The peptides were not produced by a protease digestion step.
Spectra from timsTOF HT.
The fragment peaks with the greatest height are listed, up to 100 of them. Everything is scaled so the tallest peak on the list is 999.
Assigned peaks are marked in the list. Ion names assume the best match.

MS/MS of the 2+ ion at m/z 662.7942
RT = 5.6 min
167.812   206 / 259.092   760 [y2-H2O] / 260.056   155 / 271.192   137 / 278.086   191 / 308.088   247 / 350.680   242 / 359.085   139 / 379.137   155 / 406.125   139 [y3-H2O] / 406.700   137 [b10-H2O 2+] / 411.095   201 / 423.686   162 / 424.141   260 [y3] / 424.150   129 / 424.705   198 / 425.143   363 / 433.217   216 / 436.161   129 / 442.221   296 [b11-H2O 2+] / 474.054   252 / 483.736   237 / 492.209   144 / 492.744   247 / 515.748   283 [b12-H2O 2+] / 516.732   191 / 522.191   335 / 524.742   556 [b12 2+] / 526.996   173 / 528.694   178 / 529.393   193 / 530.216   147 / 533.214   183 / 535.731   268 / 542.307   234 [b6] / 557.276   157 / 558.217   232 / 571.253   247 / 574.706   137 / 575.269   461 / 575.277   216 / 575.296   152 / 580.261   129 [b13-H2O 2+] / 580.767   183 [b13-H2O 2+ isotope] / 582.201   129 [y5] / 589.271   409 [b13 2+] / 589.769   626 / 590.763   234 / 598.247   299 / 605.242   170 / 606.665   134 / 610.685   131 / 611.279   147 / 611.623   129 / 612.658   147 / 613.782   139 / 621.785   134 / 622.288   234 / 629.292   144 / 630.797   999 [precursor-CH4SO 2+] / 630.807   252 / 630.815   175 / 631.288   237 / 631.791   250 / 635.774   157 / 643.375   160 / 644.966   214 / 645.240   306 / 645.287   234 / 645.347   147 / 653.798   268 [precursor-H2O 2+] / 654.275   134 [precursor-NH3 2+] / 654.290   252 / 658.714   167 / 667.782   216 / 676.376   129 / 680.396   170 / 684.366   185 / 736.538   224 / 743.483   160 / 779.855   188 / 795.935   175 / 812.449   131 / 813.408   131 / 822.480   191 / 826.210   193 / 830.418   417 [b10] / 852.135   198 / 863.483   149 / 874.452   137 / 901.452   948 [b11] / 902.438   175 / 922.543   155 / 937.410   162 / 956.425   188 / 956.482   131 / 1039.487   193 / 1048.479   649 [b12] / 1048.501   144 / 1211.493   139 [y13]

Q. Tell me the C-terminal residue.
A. The residue is glutamate (E).

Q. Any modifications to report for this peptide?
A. Yes. Modification(s): oxidation on M12.

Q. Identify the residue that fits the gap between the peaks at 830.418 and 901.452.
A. Between the peaks lies a gap of 71.034, matching alanine (A), for which the residue mass is 71.037.

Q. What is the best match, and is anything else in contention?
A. IRAGGSGSGSAM(+15.99)EE (confidence 0.99)

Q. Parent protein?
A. Seminal vesicle secretory protein 5 (Svs5, P30933), residues 42 to 55.

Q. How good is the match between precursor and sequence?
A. Theory gives m/z 662.7935; the error is then +1.0 ppm.

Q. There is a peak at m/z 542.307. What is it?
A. The ion b6 accounts for m/z 542.307: the first 6 residues (IRAGGS), charge 1+.

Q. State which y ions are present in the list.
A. y3, y5 and y13.